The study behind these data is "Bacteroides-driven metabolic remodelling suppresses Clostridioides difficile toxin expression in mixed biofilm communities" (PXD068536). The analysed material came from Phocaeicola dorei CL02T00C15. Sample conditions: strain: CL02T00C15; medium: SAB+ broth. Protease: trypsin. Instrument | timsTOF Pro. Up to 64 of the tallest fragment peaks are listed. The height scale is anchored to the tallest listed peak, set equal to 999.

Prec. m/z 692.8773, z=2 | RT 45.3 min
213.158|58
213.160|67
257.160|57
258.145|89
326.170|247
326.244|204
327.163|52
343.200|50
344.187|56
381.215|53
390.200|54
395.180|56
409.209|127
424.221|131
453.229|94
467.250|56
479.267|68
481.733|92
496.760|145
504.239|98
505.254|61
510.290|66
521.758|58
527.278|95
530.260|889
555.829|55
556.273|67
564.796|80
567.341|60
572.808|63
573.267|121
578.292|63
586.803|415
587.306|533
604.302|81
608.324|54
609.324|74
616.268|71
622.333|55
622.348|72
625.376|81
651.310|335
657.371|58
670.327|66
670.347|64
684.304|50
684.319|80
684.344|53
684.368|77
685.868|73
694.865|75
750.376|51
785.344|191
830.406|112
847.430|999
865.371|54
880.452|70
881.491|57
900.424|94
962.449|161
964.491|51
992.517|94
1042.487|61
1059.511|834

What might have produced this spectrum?
VILPDPVFNDQK 0.99

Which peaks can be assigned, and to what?
y3	390.200
y4	504.239
y5	651.310
y6	750.376
y7	847.430
y7^2	424.221
y8	962.449
y8^2	481.733
y9	1059.511
y9^2	530.260
y10^2	586.803
b2	213.160
b3	326.244
y2-H2O	257.160
y2-NH3	258.145
y7-NH3	830.406
y9-NH3	1042.487
y10-NH3^2	578.292
prec-NH3^2	684.368
int(LPD)	326.170
int(PDPV)	409.209
int(PDPVF)	556.273
int(PVFND)	573.267
y10^2 iso1	587.306

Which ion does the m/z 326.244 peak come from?
m/z 326.244 is identified as b3, representing the first 3 residues (VIL), charge 1+.